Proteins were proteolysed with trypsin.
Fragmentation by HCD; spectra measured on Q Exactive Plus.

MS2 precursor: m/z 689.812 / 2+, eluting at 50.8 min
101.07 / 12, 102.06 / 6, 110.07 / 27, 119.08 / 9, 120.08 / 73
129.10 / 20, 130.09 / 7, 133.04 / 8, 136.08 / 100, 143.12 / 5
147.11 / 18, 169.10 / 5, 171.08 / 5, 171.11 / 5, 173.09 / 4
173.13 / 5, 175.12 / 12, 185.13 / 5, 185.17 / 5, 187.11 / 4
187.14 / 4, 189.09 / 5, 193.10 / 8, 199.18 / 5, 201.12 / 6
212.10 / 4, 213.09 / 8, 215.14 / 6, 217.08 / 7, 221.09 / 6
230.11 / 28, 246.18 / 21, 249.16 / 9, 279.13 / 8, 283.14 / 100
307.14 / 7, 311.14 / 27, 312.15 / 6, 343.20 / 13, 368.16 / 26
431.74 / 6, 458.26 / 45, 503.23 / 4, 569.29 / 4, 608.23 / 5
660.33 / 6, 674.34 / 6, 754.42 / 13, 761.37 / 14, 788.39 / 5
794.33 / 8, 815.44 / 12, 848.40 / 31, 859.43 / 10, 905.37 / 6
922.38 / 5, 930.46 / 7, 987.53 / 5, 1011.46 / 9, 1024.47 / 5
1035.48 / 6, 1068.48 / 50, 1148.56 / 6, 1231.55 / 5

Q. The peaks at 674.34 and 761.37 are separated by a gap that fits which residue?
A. The gap amounts to 87.03; the matching residue is serine (S) at residue mass 87.03.

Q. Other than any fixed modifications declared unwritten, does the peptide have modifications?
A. No modification to report.

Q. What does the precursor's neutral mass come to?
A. Taking the proton mass 1.00728 off the m/z and then multiplying by 2 gives 1377.609 Da.

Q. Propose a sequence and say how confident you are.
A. FYGYSSSEPDVK
P(correct): 99%

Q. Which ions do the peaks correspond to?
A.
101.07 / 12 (n/a), 102.06 / 6 (immonium E), 110.07 / 27 (n/a), 119.08 / 9 (n/a), 120.08 / 73 (immonium F)
129.10 / 20 (y1-H2O+), 130.09 / 7 (y1-NH3+), 133.04 / 8 (n/a), 136.08 / 100 (immonium Y), 143.12 / 5 (n/a)
147.11 / 18 (y1+), 169.10 / 5 (n/a), 171.08 / 5 (n/a), 171.11 / 5 (n/a), 173.09 / 4 (n/a)
173.13 / 5 (n/a), 175.12 / 12 (n/a), 185.13 / 5 (n/a), 185.17 / 5 (n/a), 187.11 / 4 (n/a)
187.14 / 4 (n/a), 189.09 / 5 (internal SE-CO), 193.10 / 8 (internal YG-CO), 199.18 / 5 (n/a), 201.12 / 6 (n/a)
212.10 / 4 (n/a), 213.09 / 8 (internal PD), 215.14 / 6 (n/a), 217.08 / 7 (internal SE), 221.09 / 6 (internal YG)
230.11 / 28 (n/a), 246.18 / 21 (y2+), 249.16 / 9 (n/a), 279.13 / 8 (n/a), 283.14 / 100 (a2+)
307.14 / 7 (n/a), 311.14 / 27 (b2+), 312.15 / 6 (n/a), 343.20 / 13 (y3-H2O+), 368.16 / 26 (b3+)
431.74 / 6 (n/a), 458.26 / 45 (y4+), 503.23 / 4 (n/a), 569.29 / 4 (n/a), 608.23 / 5 (n/a)
660.33 / 6 (n/a), 674.34 / 6 (y6+), 754.42 / 13 (n/a), 761.37 / 14 (y7+), 788.39 / 5 (n/a)
794.33 / 8 (n/a), 815.44 / 12 (n/a), 848.40 / 31 (y8+), 859.43 / 10 (n/a), 905.37 / 6 (n/a)
922.38 / 5 (n/a), 930.46 / 7 (n/a), 987.53 / 5 (n/a), 1011.46 / 9 (y9+), 1024.47 / 5 (n/a)
1035.48 / 6 (n/a), 1068.48 / 50 (y10+), 1148.56 / 6 (n/a), 1231.55 / 5 (y11+)

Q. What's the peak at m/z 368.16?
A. The peak at m/z 368.16 is b3+: the first 3 residues (FYG), charge 1+.